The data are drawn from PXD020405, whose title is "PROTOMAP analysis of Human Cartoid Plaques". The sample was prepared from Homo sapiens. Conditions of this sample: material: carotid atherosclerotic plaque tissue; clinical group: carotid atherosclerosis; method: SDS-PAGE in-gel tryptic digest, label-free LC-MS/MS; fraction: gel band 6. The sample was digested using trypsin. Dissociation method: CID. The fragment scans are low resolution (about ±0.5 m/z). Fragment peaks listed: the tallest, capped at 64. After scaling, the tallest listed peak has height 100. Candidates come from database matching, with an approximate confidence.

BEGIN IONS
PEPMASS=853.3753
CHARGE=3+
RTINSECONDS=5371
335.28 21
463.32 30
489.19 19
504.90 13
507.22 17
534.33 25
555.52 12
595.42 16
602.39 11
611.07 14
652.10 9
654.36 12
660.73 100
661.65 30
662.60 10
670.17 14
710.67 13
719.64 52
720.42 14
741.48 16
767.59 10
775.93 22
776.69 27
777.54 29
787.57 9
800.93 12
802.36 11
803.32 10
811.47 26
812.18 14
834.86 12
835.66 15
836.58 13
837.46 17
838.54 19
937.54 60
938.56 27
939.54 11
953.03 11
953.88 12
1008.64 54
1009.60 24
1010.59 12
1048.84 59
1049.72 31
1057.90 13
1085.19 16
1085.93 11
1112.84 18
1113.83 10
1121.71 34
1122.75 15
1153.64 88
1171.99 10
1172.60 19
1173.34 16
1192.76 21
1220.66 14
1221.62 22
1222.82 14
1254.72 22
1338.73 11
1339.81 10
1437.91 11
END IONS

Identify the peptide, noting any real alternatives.
SQC[Propionamide]TYSNPEGTVVLAC[Carbamidomethyl]DQAQC[Carbamidomethyl]R (fairly confident, 85%); or none of these (doubtful, 15%)

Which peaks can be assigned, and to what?
335.28,y2
463.32,y3
534.33,y4
777.54,y6
937.54,y7
1008.64,y8
504.90,y8^2+
1121.71,y9
1220.66,y10
611.07,y10^2+
660.73,y11^2+
953.03,y17^2+
1085.19,y19^2+
654.36,b5
741.48,b6
1338.73,b12
670.17,b12^2+
1437.91,b13
719.64,b13^2+
775.93,b14^2+
811.47,b15^2+
1048.84,b19^2+
1112.84,b20^2+
1192.76,b21^2+
837.46,b7-H2O
838.54,b7-NH3
1221.62,b11-H2O
938.56,y7 isotope
1009.60,y8 isotope
1122.75,y9 isotope
1222.82,b11-H2O isotope
1339.81,b12 isotope

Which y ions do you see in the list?
y2, y3, y4, y6, y7, y8, y9, y10, y11, y17 and y19.

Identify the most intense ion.
m/z 660.73 corresponds to y11^2+, i.e. the last 11 residues (VVLACDQAQCR), charge 2+.

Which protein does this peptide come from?
Carboxypeptidase N subunit 2 (CPN2, P22792), residues 479 to 500.